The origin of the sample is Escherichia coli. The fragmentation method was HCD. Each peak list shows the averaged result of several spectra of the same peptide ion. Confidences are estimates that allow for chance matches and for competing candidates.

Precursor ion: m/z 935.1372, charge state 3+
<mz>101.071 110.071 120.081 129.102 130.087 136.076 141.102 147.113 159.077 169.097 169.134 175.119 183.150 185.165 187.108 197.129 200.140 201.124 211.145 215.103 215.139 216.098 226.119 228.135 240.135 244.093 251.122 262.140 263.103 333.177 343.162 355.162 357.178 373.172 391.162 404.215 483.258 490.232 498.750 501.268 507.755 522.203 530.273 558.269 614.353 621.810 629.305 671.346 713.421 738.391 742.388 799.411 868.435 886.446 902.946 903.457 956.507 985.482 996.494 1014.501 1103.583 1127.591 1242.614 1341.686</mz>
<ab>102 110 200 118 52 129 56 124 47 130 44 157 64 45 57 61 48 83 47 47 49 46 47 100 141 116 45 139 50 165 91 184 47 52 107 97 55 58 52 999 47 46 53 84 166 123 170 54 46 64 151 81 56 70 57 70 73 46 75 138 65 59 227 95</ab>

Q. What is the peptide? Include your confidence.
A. GTVYHALGSQIDVVEMFDQVIPAADK
Confidence: 99%

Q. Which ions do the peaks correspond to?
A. 147.11 y1 +K, 262.14 y2 +D, 333.18 y3 +A, 404.22 y4 +A, 501.27 y5 +P, 614.35 y6 +I, 713.42 y7 +V, 956.51 y9 +DQ, 1103.58 y10 +F, 159.08 b2 +GT, 558.27 b5 +VYH, 629.31 b6 +A, 742.39 b7 +L, 799.41 b8 +G, 886.45 b9 +S, 1014.50 b10 +Q, 507.76 b10^2, 1127.59 b11 +I, 1242.61 b12 +D, 621.81 b12^2, 1341.69 b13 +V, 671.35 b13^2, 129.10 y1-H2O, 130.09 y1-NH3, 483.26 y5-H2O, 240.14 b3-H2O, 868.44 b9-H2O, 996.49 b10-H2O, 498.75 b10-H2O^2, 530.27 a5, 141.10 int. PA-CO, 169.10 int. PA, 183.15 int. IP-CO, 187.11 int. DV-CO, 200.14 int. QV-CO, 201.12 int. TV, 211.15 int. IP, 215.10 int. DV, 216.10 int. SQ, 228.14 int. QV, 244.09 int. DQ, 263.10 int. FD, 343.16 int. DQV, 355.16 int. PAAD, 357.18 int. QID, 391.16 int. FDQ, 490.23 int. FDQV, 522.20 int. MFDQ, 101.07 immonium Q, 110.07 immonium H, 120.08 immonium F, 136.08 immonium Y

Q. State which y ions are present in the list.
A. y1, y2, y3, y4, y5, y6, y7, y9 and y10.

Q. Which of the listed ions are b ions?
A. b2, b5, b6, b7, b8, b9, b10, b11, b12 and b13.

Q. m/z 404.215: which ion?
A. The peak at m/z 404.215 is assigned to y4, which represents the last 4 residues (AADK), charge 1+.

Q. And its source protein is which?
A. Dihydrolipoyl dehydrogenase (lpdA, P0A9P0), residues 191 to 216.